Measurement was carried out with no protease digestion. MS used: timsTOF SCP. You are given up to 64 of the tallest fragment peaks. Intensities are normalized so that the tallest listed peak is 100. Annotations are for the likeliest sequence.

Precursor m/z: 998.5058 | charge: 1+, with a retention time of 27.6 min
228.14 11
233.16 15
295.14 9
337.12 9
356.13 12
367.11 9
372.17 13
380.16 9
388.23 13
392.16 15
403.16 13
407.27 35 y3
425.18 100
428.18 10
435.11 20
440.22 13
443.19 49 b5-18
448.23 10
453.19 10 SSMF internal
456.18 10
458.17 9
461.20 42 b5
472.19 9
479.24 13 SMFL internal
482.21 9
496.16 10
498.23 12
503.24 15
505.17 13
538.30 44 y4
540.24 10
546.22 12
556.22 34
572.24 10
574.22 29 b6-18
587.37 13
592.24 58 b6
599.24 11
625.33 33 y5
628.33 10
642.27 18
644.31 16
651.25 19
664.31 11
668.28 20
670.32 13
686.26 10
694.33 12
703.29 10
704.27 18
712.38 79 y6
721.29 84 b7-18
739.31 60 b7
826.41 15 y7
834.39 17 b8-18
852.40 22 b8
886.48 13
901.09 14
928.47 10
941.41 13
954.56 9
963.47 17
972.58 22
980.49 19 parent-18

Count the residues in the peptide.
It contains 9 residues.

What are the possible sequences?
ATNSSMFLK (prob. 99%)

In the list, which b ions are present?
b5, b6, b7 and b8.

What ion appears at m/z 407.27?
Ion: y3. m/z: 407.27. Corresponds to the last 3 residues (FLK), charge 1+.

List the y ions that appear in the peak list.
y3, y4, y5, y6 and y7.